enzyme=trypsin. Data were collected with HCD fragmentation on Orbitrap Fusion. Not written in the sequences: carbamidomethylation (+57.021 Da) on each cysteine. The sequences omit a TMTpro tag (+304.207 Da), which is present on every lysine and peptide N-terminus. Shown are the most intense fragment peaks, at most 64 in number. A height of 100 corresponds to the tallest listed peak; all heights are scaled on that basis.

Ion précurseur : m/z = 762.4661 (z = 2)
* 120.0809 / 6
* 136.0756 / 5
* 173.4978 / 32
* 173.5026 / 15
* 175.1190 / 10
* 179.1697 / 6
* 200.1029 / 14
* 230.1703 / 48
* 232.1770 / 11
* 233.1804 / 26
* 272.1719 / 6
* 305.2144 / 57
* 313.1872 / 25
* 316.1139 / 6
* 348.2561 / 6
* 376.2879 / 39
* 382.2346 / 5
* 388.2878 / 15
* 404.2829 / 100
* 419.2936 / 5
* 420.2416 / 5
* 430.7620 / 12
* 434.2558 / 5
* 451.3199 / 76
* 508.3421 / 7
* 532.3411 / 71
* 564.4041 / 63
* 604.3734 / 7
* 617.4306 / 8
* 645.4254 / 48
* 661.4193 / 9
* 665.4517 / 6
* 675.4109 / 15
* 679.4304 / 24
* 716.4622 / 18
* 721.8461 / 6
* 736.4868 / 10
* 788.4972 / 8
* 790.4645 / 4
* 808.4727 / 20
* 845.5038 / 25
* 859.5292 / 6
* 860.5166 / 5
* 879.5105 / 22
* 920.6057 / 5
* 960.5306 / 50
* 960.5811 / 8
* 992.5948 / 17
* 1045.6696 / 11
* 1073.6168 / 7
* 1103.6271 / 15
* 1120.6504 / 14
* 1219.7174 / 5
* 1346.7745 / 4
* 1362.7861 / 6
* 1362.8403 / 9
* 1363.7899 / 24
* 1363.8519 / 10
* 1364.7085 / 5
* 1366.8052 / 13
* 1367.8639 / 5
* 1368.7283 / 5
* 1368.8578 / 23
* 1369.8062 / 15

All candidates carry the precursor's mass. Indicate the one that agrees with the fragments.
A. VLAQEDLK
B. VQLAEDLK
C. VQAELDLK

B
Matched fragment ions of the b and y series: 10 for A, 14 for B and 10 for C.

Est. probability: 99%
Peak annotations:
305.21	intact tag
313.19	QLA internal
316.11	AED internal
376.29	a1
404.28	b1
451.32	y1
532.34	b2
564.40	y2
617.43	a3
645.43	b3
661.42	y3-H2O
679.43	y3
716.46	b4
790.46	y4-H2O
808.47	y4
845.50	b5
879.51	y5
960.53	b6
992.59	y6
1073.62	b7
1103.63	y7-NH3
1120.65	y7